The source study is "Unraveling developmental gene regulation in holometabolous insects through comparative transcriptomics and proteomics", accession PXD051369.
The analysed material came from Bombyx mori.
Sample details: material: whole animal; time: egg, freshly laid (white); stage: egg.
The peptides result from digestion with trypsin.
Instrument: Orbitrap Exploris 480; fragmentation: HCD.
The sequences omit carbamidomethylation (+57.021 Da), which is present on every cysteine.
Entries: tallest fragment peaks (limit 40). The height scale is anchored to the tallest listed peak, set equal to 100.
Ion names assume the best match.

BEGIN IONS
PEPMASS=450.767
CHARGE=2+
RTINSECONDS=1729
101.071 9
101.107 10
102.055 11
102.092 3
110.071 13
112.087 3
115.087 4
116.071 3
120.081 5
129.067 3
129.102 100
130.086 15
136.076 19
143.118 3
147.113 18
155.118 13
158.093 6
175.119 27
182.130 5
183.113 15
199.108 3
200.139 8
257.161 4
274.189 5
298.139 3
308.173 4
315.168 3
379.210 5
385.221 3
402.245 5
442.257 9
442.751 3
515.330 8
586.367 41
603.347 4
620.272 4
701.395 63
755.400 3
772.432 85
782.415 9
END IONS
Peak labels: 175.12: y(1) +R; 274.19: y(2) +V; 402.25: y(3) +Q; 515.33: y(4) +L; 586.37: y(5) +A; 701.40: y(6) +D; 772.43: y(7) +A; 200.14: b(2) +KA; 315.17: b(3) +D; 158.09: y(1)-NH3; 257.16: y(2)-NH3; 385.22: y(3)-NH3; 755.40: y(7)-NH3; 182.13: b(2)-H2O; 183.11: b(2)-NH3; 298.14: b(3)-NH3; 101.11: a(1); 442.26: precursor-NH3++; 101.07: immonium Q; 112.09: immonium R-NH3
Match: KADALQVR (99%)
Modifications: none
Calculated monoisotopic mass: 899.5189 Da
Matched intensity: 57%
Bond coverage: 7 of 7
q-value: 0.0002
Protein match: Vacuolar ATP synthase subunit D (692984, Q2F5J5)
Protein positions: 36-43
Taxon: Bombyx mori
Measured neutral mass: 899.519 Da
Order not fixed by the main ion series: none